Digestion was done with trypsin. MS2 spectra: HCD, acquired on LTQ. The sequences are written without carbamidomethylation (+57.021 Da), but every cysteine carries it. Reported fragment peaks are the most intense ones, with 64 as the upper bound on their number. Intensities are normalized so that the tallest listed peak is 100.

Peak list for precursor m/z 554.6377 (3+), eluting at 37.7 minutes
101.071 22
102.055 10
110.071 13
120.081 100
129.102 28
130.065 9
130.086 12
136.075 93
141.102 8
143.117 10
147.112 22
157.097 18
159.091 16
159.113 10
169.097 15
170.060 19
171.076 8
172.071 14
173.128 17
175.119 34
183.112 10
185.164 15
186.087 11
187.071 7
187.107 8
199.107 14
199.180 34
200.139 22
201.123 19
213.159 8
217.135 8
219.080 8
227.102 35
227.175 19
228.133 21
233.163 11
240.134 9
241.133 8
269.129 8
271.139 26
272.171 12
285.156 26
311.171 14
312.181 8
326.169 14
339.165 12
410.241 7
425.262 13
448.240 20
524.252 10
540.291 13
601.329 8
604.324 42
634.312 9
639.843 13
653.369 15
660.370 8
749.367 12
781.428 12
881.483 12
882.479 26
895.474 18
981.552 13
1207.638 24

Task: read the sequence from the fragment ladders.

The neutral mass of the precursor (m/z 554.6377, 3+) is 1660.891 Da.

From the C-terminus, the y series, with water plus one proton (19.018) as its origin:
y1 175.119: +156.101 = R
y2 312.181: +137.062 = H
y3 425.262: +113.081 = L/I
y4 540.291: +115.029 = D
y5 653.369: +113.078 = L/I
y6 781.428: +128.059 = Q
y7 882.479: +101.051 = T
y8 981.552: +99.073 = V
y10 1207.638: +226.086 = a gap (could be E + P, in either order)
The gap from the last y ion to the whole peptide (MH+) is 454.26, which corresponds to a gap, not read here

The b ions, taken from the N-terminus, build up from a proton (1.007):
b ion 157.097: +156.090 = a gap (could be R, or G + V, in either order)
b ion 271.139: +114.042 = N
b ion 881.483: +610.344 = a gap, not read here

The complement of y 1207.638 lies 184.13 from b 271.139: a gap (could be A + L/I, in either order)

These singly charged ions give only part of the sequence: <156.090>N<184.13><226.086>VTQLDLHR. L = Leu or Ile.

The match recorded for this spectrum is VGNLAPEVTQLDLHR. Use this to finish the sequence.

- VG: calculated 156.090, observed 156.090
- LA: calculated 184.121, observed 184.13
- PE: calculated 226.095, observed 226.086
Whole peptide: calculated 1660.890 Da, measured 1660.891.

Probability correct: 99%
Peak identities:
175.12: y1
312.18: y2
425.26: y3
540.29: y4
653.37: y5
781.43: y6
882.48: y7
981.55: y8
1207.64: y10
604.32: y10++
639.84: y11++
157.10: b2
271.14: b3
881.48: b9
129.10: a2
285.16: internal GNL
326.17: internal PEV
101.07: imm(Q)
102.06: imm(E)
110.07: imm(H)